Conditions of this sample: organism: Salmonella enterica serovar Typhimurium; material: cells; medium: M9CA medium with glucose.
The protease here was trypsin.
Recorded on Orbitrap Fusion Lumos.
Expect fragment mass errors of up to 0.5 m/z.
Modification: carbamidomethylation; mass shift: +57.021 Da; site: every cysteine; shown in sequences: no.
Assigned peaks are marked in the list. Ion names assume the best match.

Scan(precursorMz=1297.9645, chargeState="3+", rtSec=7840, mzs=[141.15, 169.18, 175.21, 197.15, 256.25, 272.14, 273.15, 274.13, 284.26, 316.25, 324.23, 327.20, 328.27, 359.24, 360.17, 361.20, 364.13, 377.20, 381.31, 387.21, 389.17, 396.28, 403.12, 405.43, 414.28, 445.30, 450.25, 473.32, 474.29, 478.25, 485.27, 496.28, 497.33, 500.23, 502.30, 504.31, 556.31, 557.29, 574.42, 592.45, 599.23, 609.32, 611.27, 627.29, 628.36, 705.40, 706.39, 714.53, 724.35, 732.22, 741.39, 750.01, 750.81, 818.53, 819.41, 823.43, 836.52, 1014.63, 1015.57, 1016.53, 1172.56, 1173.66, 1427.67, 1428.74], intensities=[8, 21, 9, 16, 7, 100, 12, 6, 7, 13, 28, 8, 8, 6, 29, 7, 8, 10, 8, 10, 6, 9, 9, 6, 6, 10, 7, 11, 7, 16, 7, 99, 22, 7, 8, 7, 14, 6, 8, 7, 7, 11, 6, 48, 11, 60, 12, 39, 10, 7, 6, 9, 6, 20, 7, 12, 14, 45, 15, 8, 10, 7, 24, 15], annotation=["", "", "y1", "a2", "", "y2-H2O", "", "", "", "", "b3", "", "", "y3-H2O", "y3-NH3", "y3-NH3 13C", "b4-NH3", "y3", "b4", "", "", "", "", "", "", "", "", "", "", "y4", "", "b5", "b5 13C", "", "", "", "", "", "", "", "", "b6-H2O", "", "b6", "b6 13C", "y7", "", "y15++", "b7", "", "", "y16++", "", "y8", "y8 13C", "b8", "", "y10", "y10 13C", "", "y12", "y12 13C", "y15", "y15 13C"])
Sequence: (pyro)-QIVGDMPVYLTFDIDCLDPAFAPGTGTPVIGGLTSDR, 0.90
PTMs: cyclisation to pyroglutamate on the N-terminus | Molecular formula: C174H267N41O56S2 | Calculated monoisotopic mass: 3890.8747 Da | Mass error: -0.8 ppm | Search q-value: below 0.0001 | Precursor neutral mass: 3890.872 Da | Order taken from the database: Q1-V3, Y9-F21, P23-T25, G26-T27, P28-V29, G31-L33, S35-D36